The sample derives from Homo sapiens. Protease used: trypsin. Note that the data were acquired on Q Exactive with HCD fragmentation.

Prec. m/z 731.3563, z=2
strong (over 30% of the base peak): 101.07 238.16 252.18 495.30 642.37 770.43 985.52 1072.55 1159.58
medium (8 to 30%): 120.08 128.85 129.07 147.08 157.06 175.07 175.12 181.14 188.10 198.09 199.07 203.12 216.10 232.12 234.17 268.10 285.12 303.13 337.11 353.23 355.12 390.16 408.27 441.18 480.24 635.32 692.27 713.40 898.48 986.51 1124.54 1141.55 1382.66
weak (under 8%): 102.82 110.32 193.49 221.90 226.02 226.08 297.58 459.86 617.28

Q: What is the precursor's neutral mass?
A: 1460.698 Da, calculated as (m/z − 1.00728) × 2.

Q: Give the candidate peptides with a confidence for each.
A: SSQSSSQQFSGIGR[Label:13C(6)]
Match confidence: 0.99

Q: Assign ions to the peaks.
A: 101.07: immonium Q, 120.08: immonium F, 147.08: a2, 157.06: b2-H2O, 175.07: b2, 181.14: y1, 188.10: internal SQ-CO, 198.09: internal SQ-H2O, 216.10: internal SQ, 238.16: y2, 285.12: b3-H2O, 303.13: b3, 390.16: b4, 408.27: y4, 495.30: y5, 635.32: y12-H2O++, 642.37: y6, 770.43: y7, 898.48: y8, 985.52: y9, 1072.55: y10, 1159.58: y11

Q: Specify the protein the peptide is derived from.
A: Probable ATP-dependent RNA helicase DDX17 (DDX17, Q92841), residues 671 to 684.

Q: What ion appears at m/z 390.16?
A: Identity of m/z 390.16: b4 - the first 4 residues (SSQS), charge 1+.

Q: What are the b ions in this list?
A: b2, b3 and b4.